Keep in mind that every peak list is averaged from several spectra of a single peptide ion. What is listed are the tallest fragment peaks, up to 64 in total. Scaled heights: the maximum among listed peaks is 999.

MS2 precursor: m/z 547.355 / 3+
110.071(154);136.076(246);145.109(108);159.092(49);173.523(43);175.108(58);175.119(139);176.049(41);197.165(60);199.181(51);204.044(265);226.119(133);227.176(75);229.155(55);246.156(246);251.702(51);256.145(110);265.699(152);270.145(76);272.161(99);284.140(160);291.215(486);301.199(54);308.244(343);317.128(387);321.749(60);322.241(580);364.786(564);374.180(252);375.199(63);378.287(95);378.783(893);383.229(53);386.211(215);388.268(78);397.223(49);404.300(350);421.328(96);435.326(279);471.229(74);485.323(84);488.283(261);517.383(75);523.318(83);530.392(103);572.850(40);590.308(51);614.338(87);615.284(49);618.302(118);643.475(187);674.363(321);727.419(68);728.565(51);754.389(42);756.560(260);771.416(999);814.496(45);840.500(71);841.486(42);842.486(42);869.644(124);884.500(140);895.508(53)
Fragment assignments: 175.119: y1, 246.156: y2, 375.199: y3, 488.283: y4, 674.363: y5, 771.416: y6, 386.211: y6^2, 884.500: y7, 530.392: b2, 265.699: b2^2, 643.475: b3, 322.241: b3^2, 756.560: b4, 378.783: b4^2, 869.644: b5, 435.326: b5^2, 754.389: y6-17, 728.565: a4, 199.181: internal-LL-28, 227.176: internal-LL, 256.145: internal-PW-28, 284.140: internal-PW, 397.223: internal-LPW, 159.092: immonium W, 145.109: cleaved tag
Top hit: [iTRAQ4plex]-LK[iTRAQ4plex]LLLPWLEAR
Confidence: very strong, 99%
Lower-ranked matches: none found
Mods: an iTRAQ 4-plex tag on the N-terminus and an iTRAQ 4-plex tag on K2
Molecular formula: C74[13C]6H134N18[15N]2O16
Calculated mass: 1639.0429 Da
Bond coverage: 9 of 10

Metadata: Derived from Plasmodium falciparum. Note that fragmentation was by HCD.